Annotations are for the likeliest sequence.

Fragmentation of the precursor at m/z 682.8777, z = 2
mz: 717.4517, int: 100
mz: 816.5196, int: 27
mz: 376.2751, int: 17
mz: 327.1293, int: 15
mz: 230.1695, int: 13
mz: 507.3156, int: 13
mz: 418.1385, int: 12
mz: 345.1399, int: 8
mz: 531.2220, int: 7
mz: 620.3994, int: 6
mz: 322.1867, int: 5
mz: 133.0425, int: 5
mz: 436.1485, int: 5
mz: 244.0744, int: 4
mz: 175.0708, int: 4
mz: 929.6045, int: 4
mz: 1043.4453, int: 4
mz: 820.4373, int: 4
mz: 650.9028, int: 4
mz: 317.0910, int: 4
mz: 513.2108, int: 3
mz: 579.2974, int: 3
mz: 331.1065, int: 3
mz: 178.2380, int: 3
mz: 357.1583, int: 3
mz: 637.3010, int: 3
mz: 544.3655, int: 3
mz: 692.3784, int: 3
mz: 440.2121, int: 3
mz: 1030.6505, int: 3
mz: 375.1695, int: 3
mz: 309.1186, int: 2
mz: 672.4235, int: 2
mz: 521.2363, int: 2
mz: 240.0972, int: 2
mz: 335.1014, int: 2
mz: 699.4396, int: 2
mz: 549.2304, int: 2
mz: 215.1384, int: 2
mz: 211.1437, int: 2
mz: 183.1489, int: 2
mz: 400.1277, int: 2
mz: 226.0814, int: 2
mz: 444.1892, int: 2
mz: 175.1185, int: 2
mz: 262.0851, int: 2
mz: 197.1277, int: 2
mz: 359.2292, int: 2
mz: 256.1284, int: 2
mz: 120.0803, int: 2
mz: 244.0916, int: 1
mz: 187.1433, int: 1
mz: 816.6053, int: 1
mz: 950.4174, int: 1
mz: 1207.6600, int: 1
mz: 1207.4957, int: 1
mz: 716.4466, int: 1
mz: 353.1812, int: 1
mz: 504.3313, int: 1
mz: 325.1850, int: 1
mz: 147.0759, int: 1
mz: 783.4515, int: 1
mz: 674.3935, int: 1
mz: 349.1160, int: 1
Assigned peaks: 376.2751 [y1 +K(+229.16)], 507.3156 [y2 +M], 620.3994 [y3 +L], 717.4517 [y4 +P], 816.5196 [y5 +V], 929.6045 [y6 +I], 1030.6505 [y7 +T], 175.0708 [b2 +SS], 335.1014 [b3 +C(+57.02)], 436.1485 [b4 +T], 549.2304 [b5 +I], 699.4396 [y4-H2O], 317.0910 [b3-H2O], 418.1385 [b4-H2O], 531.2220 [b5-H2O], 147.0759 [a2], 521.2363 [a5], 183.1489 [int PL-CO], 187.1433 [int TI-CO], 197.1277 [int VP], 211.1437 [int PL], 215.1384 [int TI], 244.0744 [int C(+57.02)T-H2O], 262.0851 [int C(+57.02)T], 331.1065 [int SC(+57.02)T-H2O], 349.1160 [int SC(+57.02)T], 357.1583 [int C(+57.02)TI-H2O], 375.1695 [int C(+57.02)TI], 133.0425 [C(cam) immonium], 230.1695 [cleaved tag]
Potential peptides:
1) SSC(+57.02)TIVPLMK(+229.16) - secure
Modified residues: carbamidomethylation on C3 and a TMT 6/10/11-plex tag on K10; Theoretical neutral mass: 1363.7406 Da; Bond coverage: 8 of 9; Taxon: Felis catus; Precursor neutral mass: 1363.741 Da; Residues the ladder does not order: none

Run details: The material is from Felis catus. Sample conditions: material: kidney cortex. Proteins were proteolysed with trypsin. MS used: Orbitrap Fusion Lumos.